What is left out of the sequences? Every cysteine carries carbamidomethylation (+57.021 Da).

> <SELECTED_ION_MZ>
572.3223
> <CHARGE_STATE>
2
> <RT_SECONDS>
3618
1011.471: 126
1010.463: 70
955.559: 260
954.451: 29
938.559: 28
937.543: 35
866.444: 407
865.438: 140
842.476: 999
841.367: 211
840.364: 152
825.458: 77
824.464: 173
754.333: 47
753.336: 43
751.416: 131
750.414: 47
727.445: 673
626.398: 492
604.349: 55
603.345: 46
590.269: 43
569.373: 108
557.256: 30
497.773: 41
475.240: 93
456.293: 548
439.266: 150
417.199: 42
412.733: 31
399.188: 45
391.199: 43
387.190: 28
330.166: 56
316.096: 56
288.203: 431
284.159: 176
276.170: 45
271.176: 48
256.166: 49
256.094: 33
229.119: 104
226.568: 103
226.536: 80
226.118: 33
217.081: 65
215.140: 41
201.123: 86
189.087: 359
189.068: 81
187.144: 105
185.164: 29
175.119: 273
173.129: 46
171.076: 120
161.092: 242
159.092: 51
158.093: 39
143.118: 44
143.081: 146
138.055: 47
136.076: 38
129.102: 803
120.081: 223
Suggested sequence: STIDTGLPAIR
ID confidence: toss-up, 50%
Could also be: STIDTGLPALR (toss-up, 50%)
Fragment annotation (best match):
mz,ion
175.12,y1
288.20,y2
456.29,y4
569.37,y5
626.40,y6
727.45,y7
842.48,y8
955.56,y9
189.09,b2
417.20,b4
158.09,y1-NH3
271.18,y2-NH3
439.27,y4-NH3
824.46,y8-H2O
412.73,y8-H2O²⁺
937.54,y9-H2O
171.08,b2-H2O
284.16,b3-H2O
399.19,b4-H2O
557.26,b6-H2O
161.09,a2
187.14,internal TI-CO
201.12,internal ID-CO
215.14,internal TI
217.08,internal DT
229.12,internal ID
330.17,internal TID
387.19,internal IDTG

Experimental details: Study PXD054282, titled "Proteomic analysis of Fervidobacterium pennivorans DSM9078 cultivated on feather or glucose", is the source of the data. The sample material stems from Fervidobacterium pennivorans DSM 9078. Sample details: strain: DSM 9078; genome: CP003260. enzyme=trypsin. The data come from Orbitrap Exploris 480.